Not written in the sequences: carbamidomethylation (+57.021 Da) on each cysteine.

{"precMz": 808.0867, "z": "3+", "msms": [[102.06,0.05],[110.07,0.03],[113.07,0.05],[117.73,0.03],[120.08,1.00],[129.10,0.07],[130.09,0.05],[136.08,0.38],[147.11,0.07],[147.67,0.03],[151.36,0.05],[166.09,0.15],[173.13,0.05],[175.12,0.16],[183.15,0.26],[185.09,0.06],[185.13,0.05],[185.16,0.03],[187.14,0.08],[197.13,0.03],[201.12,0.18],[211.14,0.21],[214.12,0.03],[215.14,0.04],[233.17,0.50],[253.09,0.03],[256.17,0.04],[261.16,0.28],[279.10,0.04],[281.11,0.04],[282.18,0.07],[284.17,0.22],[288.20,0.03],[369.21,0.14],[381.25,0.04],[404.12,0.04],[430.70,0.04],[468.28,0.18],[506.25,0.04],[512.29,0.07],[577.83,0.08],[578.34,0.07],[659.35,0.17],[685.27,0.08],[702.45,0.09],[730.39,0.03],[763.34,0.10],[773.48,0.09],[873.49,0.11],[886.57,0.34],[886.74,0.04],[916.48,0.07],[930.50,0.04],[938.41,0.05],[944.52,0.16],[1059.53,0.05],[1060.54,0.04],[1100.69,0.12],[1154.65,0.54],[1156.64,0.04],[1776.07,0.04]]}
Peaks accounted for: 102.06 (immonium E); 110.07 (immonium H); 120.08 (immonium F); 129.10 (y1-H2O); 130.09 (y1-NH3); 147.11 (y1); 173.13 (internal LS-CO); 183.15 (internal PL-CO); 185.13 (internal LA); 187.14 (internal TL-CO); 197.13 (internal TL-H2O); 201.12 (internal LS); 211.14 (internal PL); 214.12 (internal NV); 215.14 (internal TL); 233.17 (a2); 253.09 (internal DH); 261.16 (b2); 282.18 (internal PLA); 284.17 (y2); 369.21 (internal GTPL); 404.12 (internal ECN); 512.29 (y4); 577.83 (y10 2+); 659.35 (y5); 763.34 (b6); 873.49 (y7); 944.52 (y8); 1154.65 (y10)
Best candidate: FLECNVFLSGTPLATLFLDHK (strong)
Modifications: only the fixed ones | Calculated monoisotopic mass: 2421.2403 Da | Precursor mass error: -0.8 ppm | Cleavages seen: 9 of 20 | Source protein: Uncharacterized protein (Tb09.160.1120, Q38FS5) | Location: 179-199 | Residues the ladder does not order: F1-L2, E3-V6, F7-T11, P12-L13, T15-L16, L18-D19

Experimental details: The sample originates from Trypanosoma brucei. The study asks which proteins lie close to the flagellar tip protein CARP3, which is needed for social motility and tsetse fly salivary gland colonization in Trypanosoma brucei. The sample: material: cells; time: bloodstream form. enzyme=trypsin. The instrument was Q Exactive. The peak lists were processed by MaxQuant, which moves fragments of known charge to their 1+ m/z.